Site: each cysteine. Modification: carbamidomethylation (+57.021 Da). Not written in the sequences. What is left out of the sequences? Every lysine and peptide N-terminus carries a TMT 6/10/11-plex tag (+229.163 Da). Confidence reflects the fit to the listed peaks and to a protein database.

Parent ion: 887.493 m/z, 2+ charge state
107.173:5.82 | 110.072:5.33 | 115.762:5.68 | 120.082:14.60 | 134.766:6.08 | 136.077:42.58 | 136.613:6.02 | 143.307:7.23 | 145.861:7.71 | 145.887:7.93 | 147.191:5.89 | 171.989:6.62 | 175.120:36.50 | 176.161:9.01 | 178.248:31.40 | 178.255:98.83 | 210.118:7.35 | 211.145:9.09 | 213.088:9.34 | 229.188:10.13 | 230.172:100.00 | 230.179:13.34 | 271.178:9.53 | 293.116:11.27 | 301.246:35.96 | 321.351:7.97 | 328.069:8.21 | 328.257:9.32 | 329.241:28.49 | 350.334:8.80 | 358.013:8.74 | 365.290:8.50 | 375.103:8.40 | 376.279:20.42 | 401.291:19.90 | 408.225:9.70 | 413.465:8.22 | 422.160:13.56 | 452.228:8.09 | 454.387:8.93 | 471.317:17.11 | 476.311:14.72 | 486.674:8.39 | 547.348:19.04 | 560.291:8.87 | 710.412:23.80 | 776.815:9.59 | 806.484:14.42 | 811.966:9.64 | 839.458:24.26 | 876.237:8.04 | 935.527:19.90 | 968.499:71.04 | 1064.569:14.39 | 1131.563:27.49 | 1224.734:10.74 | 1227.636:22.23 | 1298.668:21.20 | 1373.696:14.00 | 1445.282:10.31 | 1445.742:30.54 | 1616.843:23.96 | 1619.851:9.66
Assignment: VFAYEEYLEILR
Confidence in the match: secure, 99%
Chemical formula: C82[13C]4H129N16[15N]O23 | Monoisotopic mass: 1772.9552 Da | Intensity explained: 57% | Backbone bonds with an ion: 9 of 11 | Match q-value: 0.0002 | Observed mass: 1772.971 Da | Order not fixed by the main ion series: L8-E9
Peak identities: 120.082 is imm. F; 136.077 is imm. Y; 175.120 is y_1; 230.172 is tag ion; 271.178 is y_2-NH3; 293.116 is int. YE; 301.246 is a_1; 329.241 is b_1; 401.291 is y_3; 422.160 is int. YEE; 476.311 is b_2; 547.348 is b_3; 710.412 is b_4; 806.484 is y_6; 839.458 is b_5; 935.527 is y_7; 968.499 is b_6; 1064.569 is y_8; 1131.563 is b_7; 1227.636 is y_9; 1298.668 is y_10; 1373.696 is b_9; 1445.742 is y_11

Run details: Organism: Desulfitobacterium hafniense DCB-2. Recorded for this sample: strain: DCB-2; material: cells; extract: OFF-Gel peptide fraction; fraction: 01. Proteins were cut into peptides with trypsin. Data were collected with HCD fragmentation on Orbitrap Fusion Lumos.